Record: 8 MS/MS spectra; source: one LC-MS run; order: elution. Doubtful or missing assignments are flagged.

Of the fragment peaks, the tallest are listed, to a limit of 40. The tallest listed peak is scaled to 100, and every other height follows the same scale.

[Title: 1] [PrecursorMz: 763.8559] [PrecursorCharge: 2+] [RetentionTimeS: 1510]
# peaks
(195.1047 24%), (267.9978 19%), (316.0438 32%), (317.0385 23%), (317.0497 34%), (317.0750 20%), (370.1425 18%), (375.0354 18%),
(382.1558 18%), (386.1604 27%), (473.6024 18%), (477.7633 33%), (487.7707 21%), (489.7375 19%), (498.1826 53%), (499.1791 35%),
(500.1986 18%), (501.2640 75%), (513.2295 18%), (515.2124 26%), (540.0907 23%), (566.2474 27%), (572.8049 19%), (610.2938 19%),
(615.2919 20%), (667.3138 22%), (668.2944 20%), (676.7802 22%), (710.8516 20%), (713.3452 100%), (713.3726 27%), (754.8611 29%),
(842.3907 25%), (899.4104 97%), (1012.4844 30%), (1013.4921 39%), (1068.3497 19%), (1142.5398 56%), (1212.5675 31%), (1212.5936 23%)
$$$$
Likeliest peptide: (+57.02)-QEAELGEPDPEQK
Probability correct: 0.65
Other possibilities: QE(+57.02)AELGEPDPEQK, probability 0.05
The site of the modification is ambiguous.
Peak annotations (top candidate): 501.2640 -> y4+; 713.3452 -> y6+; 842.3907 -> y7+; 899.4104 -> y8+; 1012.4844 -> y9+; 1212.5675 -> y11+; 386.1604 -> b3+; 515.2124 -> b4+; 498.1826 -> b4-NH3+; 610.2938 -> b5-H2O+; 667.3138 -> b6-H2O+; 668.2944 -> b6-NH3+; 754.8611 -> parent-H2O++; 1013.4921 -> y9+ isotope

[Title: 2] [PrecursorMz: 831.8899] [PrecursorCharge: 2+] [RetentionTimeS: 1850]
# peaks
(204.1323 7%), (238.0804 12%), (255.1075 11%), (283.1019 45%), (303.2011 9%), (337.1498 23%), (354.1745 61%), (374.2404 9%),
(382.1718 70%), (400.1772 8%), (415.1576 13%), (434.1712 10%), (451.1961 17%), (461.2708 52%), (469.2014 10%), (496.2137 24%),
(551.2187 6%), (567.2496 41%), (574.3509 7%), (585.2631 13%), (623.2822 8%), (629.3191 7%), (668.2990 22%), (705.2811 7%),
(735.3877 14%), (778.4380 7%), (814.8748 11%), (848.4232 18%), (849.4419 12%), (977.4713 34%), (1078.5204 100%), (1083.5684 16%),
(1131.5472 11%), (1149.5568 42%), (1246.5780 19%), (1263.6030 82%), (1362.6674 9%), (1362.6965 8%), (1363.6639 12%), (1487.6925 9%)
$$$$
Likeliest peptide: E(+57.02)NVNATENC(+57.02)ISAVGK
Probability correct: 0.45
Other possibilities: (+57.02)-ENVNATENC(+57.02)ISAVGK, probability 0.10
The site of the modification is ambiguous.
Peak annotations (top candidate): 204.1323 -> y2+; 303.2011 -> y3+; 374.2404 -> y4+; 461.2708 -> y5+; 574.3509 -> y6+; 848.4232 -> y8+; 977.4713 -> y9+; 1078.5204 -> y10+; 1149.5568 -> y11+; 1263.6030 -> y12+; 1362.6674 -> y13+; 400.1772 -> b3+; 585.2631 -> b5+; 1131.5472 -> y11-H2O+; 1246.5780 -> y12-NH3+; 283.1019 -> b2-H2O+; 382.1718 -> b3-H2O+; 496.2137 -> b4-H2O+; 567.2496 -> b5-H2O+; 668.2990 -> b6-H2O+; 1363.6639 -> y13+ isotope

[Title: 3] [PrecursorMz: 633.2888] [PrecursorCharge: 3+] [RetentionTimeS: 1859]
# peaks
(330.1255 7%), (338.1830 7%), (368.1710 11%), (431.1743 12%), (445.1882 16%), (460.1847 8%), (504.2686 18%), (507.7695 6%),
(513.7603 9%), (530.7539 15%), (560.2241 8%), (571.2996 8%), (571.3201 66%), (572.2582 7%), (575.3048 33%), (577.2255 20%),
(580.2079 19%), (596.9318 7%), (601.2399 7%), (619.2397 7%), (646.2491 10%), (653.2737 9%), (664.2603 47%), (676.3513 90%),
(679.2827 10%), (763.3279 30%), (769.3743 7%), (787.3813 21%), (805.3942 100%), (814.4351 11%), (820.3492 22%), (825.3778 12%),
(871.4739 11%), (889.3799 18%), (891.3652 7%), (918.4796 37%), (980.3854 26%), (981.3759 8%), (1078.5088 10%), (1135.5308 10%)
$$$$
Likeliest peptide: (+57.02)-KM(+15.99)EDSVGC(+57.02)LETAEEVK
Probability correct: 0.65
Other possibilities: KM(+15.99)E(+57.02)DSVGC(+57.02)LETAEEVK, probability 0.05
The site of the modification is ambiguous.
Peak annotations (top candidate): 504.2686 -> y4+; 575.3048 -> y5+; 676.3513 -> y6+; 805.3942 -> y7+; 918.4796 -> y8+; 1078.5088 -> y9+; 1135.5308 -> y10+; 577.2255 -> b4+; 664.2603 -> b5+; 763.3279 -> b6+; 820.3492 -> b7+; 980.3854 -> b8+; 787.3813 -> y7-H2O+; 530.7539 -> y9-H2O++; 646.2491 -> b5-H2O+; 653.2737 -> b11-H2O++; 431.1743 -> int EDSV; 460.1847 -> int GC(+57.02)LE

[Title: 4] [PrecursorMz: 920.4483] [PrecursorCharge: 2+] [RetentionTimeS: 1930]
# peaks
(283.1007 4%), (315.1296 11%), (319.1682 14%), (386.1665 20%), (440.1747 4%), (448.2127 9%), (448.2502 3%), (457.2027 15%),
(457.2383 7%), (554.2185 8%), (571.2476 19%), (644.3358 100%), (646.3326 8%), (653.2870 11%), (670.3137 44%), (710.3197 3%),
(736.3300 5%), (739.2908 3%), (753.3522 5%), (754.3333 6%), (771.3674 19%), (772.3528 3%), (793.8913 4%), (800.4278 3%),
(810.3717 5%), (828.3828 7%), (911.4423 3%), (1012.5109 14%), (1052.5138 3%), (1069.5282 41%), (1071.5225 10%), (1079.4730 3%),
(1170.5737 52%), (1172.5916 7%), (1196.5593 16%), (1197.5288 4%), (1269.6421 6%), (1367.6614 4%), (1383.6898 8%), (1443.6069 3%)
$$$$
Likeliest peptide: (+57.02)-GAEAANVTGPDGVPVEGSR
Probability correct: 0.55
Other possibilities: GAE(+57.02)AANVTGPDGVPVEGSR, probability 0.10
The site of the modification is ambiguous.
Peak annotations (top candidate): 319.1682 -> y3+; 448.2127 -> y4+; 644.3358 -> y6+; 800.4278 -> y8+; 1012.5109 -> y10+; 1069.5282 -> y11+; 1170.5737 -> y12+; 1269.6421 -> y13+; 1383.6898 -> y14+; 315.1296 -> b3+; 386.1665 -> b4+; 457.2027 -> b5+; 571.2476 -> b6+; 670.3137 -> b7+; 771.3674 -> b8+; 828.3828 -> b9+; 1196.5593 -> b13+; 554.2185 -> b6-NH3+; 653.2870 -> b7-NH3+; 753.3522 -> b8-H2O+; 754.3333 -> b8-NH3+; 810.3717 -> b9-H2O+; 1079.4730 -> b12-H2O+; 911.4423 -> parent-H2O++

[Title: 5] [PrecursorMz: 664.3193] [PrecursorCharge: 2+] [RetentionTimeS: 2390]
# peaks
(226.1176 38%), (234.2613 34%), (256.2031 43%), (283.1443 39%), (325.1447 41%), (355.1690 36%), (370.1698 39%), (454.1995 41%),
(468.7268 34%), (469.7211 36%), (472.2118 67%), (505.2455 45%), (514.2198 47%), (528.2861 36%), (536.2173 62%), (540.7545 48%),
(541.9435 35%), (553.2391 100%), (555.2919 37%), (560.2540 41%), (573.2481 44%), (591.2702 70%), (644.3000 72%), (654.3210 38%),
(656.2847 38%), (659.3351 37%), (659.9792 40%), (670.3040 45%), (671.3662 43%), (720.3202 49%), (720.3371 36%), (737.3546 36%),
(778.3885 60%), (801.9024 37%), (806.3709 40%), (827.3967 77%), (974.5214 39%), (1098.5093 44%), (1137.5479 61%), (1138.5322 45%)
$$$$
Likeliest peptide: YFAGNLASGGAAGAT
Probability correct: 0.60
Peak annotations: 591.2702 -> y8+; 553.2391 -> b5+; 737.3546 -> b7+; 1137.5479 -> b13+; 644.3000 -> y9-H2O+; 536.2173 -> b5-NH3+; 720.3371 -> b7-NH3+; 806.3709 -> b8-H2O+; 283.1443 -> a2+

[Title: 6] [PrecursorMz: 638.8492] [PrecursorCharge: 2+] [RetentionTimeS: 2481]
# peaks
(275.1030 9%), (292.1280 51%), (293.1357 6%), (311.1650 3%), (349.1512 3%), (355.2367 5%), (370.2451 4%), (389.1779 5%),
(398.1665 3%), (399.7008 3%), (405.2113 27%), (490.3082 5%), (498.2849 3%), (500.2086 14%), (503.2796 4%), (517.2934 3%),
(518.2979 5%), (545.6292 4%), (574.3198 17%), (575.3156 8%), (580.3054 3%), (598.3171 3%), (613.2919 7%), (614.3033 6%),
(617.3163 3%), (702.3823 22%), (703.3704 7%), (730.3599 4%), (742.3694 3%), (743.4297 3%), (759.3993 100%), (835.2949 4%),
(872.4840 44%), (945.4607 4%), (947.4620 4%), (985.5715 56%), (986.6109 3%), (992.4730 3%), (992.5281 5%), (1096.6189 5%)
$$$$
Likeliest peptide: YQLLGGAGEQLK
Probability correct: 0.99
Calculated monoisotopic mass: 1275.6823 Da
Precursor error: +1.2 ppm
Intensity explained: 77%
Cleavages seen: 6 of 11
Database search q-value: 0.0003
Protein: Myosin-14 (MYH14, Q7Z406)
Location: 305-316
Cleavage: one end was not made by the enzyme
Peak annotations: 517.2934 -> y4+; 574.3198 -> y5+; 702.3823 -> y7+; 759.3993 -> y8+; 872.4840 -> y9+; 985.5715 -> y10+; 292.1280 -> b2+; 405.2113 -> b3+; 518.2979 -> b4+; 575.3156 -> b5+; 703.3704 -> b7+; 370.2451 -> y3-H2O+; 742.3694 -> y8-NH3+; 1096.6189 -> y11-NH3+; 275.1030 -> b2-NH3+; 355.2367 -> int QLL

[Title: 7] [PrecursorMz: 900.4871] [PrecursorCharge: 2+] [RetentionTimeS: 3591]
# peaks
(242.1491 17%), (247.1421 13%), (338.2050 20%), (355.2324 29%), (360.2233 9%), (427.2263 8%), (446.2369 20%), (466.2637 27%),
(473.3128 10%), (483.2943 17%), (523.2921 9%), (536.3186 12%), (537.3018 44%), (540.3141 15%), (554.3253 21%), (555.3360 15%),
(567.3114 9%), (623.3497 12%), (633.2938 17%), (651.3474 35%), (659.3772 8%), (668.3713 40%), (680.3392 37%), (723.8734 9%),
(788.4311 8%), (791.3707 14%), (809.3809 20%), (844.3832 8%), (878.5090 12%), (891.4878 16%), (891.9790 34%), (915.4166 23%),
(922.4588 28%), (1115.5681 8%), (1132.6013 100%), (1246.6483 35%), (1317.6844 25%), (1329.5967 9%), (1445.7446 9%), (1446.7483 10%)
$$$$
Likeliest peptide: unassigned

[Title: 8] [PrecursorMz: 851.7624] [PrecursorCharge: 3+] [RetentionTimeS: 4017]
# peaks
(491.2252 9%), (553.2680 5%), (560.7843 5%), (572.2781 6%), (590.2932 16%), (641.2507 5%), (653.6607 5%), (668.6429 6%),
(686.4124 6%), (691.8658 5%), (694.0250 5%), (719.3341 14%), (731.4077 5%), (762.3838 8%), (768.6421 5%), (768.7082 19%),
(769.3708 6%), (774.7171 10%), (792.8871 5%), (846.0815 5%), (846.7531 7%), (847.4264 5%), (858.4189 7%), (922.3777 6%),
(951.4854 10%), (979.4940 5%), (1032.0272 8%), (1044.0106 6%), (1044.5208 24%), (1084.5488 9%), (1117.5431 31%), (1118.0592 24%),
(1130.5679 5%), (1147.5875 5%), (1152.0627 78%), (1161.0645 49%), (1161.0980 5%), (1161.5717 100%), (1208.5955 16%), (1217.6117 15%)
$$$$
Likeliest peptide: TFNQVEIKPEMIGHYLGEFSIT
Probability correct: 0.90
Calculated monoisotopic mass: 2552.2621 Da
Precursor error: +1.3 ppm
Intensity explained: 65%
Cleavages seen: 8 of 21
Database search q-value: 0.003
Protein: Small ribosomal subunit protein uS19 (RPS15, P62841)
Location: 101-122
Cleavage: one end was not made by the enzyme
Peak annotations: 1032.0272 -> y18++; 491.2252 -> b4+; 590.2932 -> b5+; 719.3341 -> b6+; 979.4940 -> b17++; 1044.0106 -> b18++; 1117.5431 -> b19++; 1161.0645 -> b20++; 1217.6117 -> b21++; 553.2680 -> y10-H2O++; 572.2781 -> b5-H2O+; 1152.0627 -> b20-H2O++; 1208.5955 -> b21-H2O++; 846.0815 -> parent-NH3+++; 1161.5717 -> b20++ isotope

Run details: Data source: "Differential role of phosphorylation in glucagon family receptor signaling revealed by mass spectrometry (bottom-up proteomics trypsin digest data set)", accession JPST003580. Biological source: Homo sapiens. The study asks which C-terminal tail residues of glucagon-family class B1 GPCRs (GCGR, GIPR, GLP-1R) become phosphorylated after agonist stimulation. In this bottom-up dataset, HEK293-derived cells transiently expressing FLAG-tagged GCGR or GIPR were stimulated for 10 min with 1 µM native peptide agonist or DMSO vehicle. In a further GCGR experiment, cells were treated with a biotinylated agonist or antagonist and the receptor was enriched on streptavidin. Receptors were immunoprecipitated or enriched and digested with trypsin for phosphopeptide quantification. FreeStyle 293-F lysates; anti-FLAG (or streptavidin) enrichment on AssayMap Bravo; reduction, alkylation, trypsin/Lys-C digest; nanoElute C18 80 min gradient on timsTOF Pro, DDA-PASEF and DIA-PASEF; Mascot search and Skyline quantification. Protein digestion was performed with trypsin.